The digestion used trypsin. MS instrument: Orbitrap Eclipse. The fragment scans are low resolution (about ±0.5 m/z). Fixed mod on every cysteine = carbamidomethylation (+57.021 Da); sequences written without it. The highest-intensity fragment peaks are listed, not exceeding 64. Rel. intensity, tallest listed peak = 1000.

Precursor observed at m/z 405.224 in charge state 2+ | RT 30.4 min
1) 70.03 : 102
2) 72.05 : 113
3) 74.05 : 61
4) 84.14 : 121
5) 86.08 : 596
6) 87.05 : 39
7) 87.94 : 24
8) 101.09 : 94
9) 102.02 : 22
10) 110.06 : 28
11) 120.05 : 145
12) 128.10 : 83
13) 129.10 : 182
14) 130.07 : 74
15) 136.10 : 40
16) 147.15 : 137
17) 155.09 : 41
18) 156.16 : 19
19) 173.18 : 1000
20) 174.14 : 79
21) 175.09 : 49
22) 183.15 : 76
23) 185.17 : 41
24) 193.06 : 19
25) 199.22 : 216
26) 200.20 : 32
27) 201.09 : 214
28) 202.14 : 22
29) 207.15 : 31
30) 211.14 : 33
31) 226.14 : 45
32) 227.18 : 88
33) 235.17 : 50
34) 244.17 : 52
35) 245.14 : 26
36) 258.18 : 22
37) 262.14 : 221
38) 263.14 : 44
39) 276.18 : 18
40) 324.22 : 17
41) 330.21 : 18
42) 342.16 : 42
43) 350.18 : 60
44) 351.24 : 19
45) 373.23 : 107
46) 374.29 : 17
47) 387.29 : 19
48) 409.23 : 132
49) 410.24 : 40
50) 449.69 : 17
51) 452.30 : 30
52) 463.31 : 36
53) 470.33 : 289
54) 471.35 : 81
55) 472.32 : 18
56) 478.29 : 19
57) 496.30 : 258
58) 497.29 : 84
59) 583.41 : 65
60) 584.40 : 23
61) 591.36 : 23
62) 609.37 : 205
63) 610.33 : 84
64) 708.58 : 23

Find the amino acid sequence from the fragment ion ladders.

From precursor m/z 405.224 and charge 2+, the neutral mass comes to 808.433 Da.

With water plus a proton (19.018) as the starting point, the y ladder from the C-terminus reads:
y1 147.15: +128.13 = K/Q
y2 262.14: +114.99 = D
y3 409.23: +147.09 = F
y4 496.30: +87.07 = S
y5 609.37: +113.07 = L/I
Mass difference, last y ion to MH+: 200.07 = perhaps A + E, or L/I + S, or T + V (order unknown)

Result: [200.07]LSFD(K/Q), incomplete where a mass is shown. L = Leu or Ile.

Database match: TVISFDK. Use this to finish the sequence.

200.07: TV, 200.116 by calculation
Its calculated mass is 808.433 Da, and the precursor gives 808.433.

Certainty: 99%
Annotated peaks: immonium V 72.05; a1 74.05; immonium L/I 86.08; immonium F 120.05; y1-H2O 129.10; y1 147.15; a2 173.18; b2-H2O 183.15; b2 201.09; y2-H2O 244.17; y2 262.14; a4 373.23; y3 409.23; y3 isotope 410.24; y4-H2O 478.29; y4 496.30; y4 isotope 497.29; y5-H2O 591.36; y5 609.37; y5 isotope 610.33